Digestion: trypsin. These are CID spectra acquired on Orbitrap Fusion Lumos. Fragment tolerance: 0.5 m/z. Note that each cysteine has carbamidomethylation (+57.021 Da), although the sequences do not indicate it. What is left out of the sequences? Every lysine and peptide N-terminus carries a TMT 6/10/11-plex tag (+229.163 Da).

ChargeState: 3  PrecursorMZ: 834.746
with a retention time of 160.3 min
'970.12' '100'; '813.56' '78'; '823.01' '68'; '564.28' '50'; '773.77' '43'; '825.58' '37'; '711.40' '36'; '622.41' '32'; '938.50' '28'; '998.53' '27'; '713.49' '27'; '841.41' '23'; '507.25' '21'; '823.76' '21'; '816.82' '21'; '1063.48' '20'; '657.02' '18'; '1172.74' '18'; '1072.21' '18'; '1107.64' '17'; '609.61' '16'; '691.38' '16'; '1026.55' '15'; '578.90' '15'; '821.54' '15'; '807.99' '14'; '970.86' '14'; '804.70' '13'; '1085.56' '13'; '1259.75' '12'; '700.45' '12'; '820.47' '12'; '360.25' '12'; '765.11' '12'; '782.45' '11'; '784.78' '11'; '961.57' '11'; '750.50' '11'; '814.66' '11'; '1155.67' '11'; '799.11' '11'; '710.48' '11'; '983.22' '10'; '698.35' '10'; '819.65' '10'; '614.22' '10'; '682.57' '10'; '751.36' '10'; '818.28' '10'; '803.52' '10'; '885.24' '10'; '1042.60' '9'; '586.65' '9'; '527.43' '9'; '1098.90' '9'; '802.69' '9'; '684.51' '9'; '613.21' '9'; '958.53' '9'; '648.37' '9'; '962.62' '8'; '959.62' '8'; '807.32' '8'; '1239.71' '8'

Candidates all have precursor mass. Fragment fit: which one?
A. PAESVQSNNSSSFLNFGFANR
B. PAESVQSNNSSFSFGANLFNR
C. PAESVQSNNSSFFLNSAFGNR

A fits best. Matching the b and y ions to the spectrum gives 15 for A, 9 for B and 10 for C.

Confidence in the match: 0.99
Peaks accounted for: 360.25 (y3), 507.25 (y4), 527.43 (b3), 564.28 (y5), 614.22 (b4), 622.41 (b10^2+), 657.02 (b11-H2O^2+), 711.40 (y6), 713.49 (b5), 773.77 (b13-H2O^2+), 825.58 (y7), 841.41 (b6), 938.50 (y8), 970.12 (b16^2+), 998.53 (b17^2+), 1042.60 (b8), 1072.21 (b18^2+), 1085.56 (y9), 1107.64 (b19^2+), 1172.74 (y10), 1259.75 (y11)